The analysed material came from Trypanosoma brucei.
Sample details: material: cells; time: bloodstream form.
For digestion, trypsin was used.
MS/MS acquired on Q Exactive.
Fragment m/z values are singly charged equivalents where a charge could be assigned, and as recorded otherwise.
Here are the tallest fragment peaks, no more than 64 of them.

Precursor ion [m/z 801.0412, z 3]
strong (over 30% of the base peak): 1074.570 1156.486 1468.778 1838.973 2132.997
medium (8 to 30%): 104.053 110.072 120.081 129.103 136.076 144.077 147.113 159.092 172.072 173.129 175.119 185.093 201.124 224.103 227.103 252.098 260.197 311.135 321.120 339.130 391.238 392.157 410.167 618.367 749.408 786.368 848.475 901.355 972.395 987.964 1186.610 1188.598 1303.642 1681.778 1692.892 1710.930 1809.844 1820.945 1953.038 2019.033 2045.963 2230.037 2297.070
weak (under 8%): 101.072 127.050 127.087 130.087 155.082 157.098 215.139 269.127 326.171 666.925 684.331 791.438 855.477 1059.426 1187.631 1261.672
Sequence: NGPSAFQQHMNDPEVMNLMLK - near certain
PTMs: none | Chemical formula: C102H161N29O32S3 | Error: -0.3 ppm | Intensity explained: 54% | Bond coverage: 13 of 20 | Organism: Trypanosoma brucei | Neutral mass: 2400.102 Da | Stretches of unproven order: N1-G2, F6-Q8, H9-M10, N11-D12, P13-E14, N17-L18
Peak assignments: [(101.072, "imm(Q)"), (104.053, "imm(M)"), (110.072, "imm(H)"), (120.081, "imm(F)"), (127.087, "internal-GP-CO"), (129.103, "y1-H2O"), (130.087, "y1-NH3"), (144.077, "a2"), (147.113, "y1"), (155.082, "internal-GP"), (157.098, "internal-PS-CO"), (172.072, "b2"), (185.093, "internal-PS"), (227.103, "internal-PE"), (252.098, "b3-NH3"), (260.197, "y2"), (269.127, "b3"), (326.171, "internal-PEV"), (339.130, "b4-NH3"), (391.238, "y3"), (410.167, "b5-NH3"), (618.367, "y5"), (749.408, "y6"), (786.368, "y13++"), (848.475, "y7"), (987.964, "y16++"), (1074.570, "y9"), (1303.642, "y11"), (1681.778, "y14-H2O"), (1809.844, "y15-H2O"), (2045.963, "y17"), (2132.997, "y18"), (2230.037, "y19")]